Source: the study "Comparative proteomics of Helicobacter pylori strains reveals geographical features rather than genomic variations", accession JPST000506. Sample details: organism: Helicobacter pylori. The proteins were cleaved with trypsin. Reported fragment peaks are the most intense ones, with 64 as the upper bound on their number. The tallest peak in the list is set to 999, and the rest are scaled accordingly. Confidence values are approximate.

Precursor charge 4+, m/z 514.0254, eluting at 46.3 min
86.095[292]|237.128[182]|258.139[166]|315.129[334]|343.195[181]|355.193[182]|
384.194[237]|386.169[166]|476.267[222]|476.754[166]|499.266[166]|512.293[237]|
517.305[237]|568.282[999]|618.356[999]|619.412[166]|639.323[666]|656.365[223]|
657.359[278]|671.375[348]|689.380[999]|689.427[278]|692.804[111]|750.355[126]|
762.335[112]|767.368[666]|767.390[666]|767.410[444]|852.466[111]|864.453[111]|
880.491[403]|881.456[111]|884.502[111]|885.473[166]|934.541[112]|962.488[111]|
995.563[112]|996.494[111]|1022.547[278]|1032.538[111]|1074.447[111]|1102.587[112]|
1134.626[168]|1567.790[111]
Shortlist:
  RPQADAQLAAENVATQLEK (confidence 0.90)
Modified residues: none
Precursor mass error: +6.1 ppm
Matched intensity: 54%
Taxon: Helicobacter pylori
Order taken from the database: R1-D5, L8-A9, E11-V13, Q16-K19
Identified fragments: 517.305 [y4]; 618.356 [y5]; 689.380 [y6]; 1102.587 [y10]; 568.282 [b5]; 639.323 [b6]; 767.390 [b7]; 384.194 [b7^2]; 476.267 [b9^2]; 1022.547 [b10]; 671.375 [y6-H2O]; 884.502 [y8-H2O]; 885.473 [y8-NH3]; 750.355 [b7-NH3]; 386.169 [internal QADA]; 86.095 [L/I immonium]